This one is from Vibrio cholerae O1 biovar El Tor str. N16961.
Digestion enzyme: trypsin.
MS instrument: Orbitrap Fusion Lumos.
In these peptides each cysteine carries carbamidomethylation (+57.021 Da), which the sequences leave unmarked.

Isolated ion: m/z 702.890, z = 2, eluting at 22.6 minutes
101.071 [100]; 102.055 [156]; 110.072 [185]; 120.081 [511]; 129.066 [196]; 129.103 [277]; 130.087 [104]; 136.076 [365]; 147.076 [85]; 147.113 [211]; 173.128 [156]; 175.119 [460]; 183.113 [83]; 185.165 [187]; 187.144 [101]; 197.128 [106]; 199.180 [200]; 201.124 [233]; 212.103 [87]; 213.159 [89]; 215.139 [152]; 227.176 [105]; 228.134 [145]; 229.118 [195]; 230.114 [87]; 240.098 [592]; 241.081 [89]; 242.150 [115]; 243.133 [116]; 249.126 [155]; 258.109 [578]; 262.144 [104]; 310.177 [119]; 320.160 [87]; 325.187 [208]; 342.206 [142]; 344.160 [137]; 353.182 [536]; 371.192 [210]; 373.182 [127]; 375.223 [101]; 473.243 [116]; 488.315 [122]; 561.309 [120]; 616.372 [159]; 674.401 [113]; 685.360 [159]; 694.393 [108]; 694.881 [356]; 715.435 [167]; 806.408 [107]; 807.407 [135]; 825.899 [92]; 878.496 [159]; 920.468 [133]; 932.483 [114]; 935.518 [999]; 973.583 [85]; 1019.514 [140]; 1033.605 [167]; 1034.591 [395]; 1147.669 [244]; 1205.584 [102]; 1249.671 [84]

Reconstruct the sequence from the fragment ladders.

Charge 2+ and m/z 702.890 put the neutral mass of the precursor at 1403.765 Da.

y series | from C-terminus | start H2O + H+ (19.018):
y1 147.113: +128.095 = K
y2 262.144: +115.031 = D
y3 375.223: +113.079 = L/I
y4 488.315: +113.092 = L/I
y5 616.372: +128.057 = Q
y6 715.435: +99.063 = V
y7 878.496: +163.061 = Y
y8 935.518: +57.022 = G
y9 1034.591: +99.073 = V
y10 1147.669: +113.078 = L/I
Remaining mass between the last y ion and MH+: 257.10 = a mass that would fit A + W, or E + Q

From a start of one proton (1.007), the b ions read from the N-terminal end:
b2 258.109: +257.102 = a mass that would fit A + W, or C(+57.02) + P, or E + Q
b3 371.192: +113.083 = L/I

That gives {257.102}LVGYVQLLDK; these steps do not settle the rest. Leu and Ile weigh the same, so both are written L.

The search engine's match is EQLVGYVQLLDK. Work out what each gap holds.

Gap 257.102 -> EQ (257.101)
The whole peptide comes to 1403.766 Da, against 1403.765 measured.

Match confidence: firm, 99%
Peak identities: 147.113 [y1 +K], 262.144 [y2 +D], 375.223 [y3 +L], 488.315 [y4 +L], 616.372 [y5 +Q], 715.435 [y6 +V], 878.496 [y7 +Y], 935.518 [y8 +G], 1034.591 [y9 +V], 1147.669 [y10 +L], 258.109 [b2 +EQ], 371.192 [b3 +L], 129.103 [y1-H2O], 130.087 [y1-NH3], 240.098 [b2-H2O], 241.081 [b2-NH3], 353.182 [b3-H2O], 102.055 [a1], 230.114 [a2], 185.165 [int LV-CO], 199.180 [int LL-CO], 201.124 [int LD-CO], 213.159 [int LV], 227.176 [int LL], 228.134 [int VQ], 229.118 [int LD], 242.150 [int QL], 320.160 [int VGY], 342.206 [int LLD], 101.071 [Q immonium], 136.076 [Y immonium]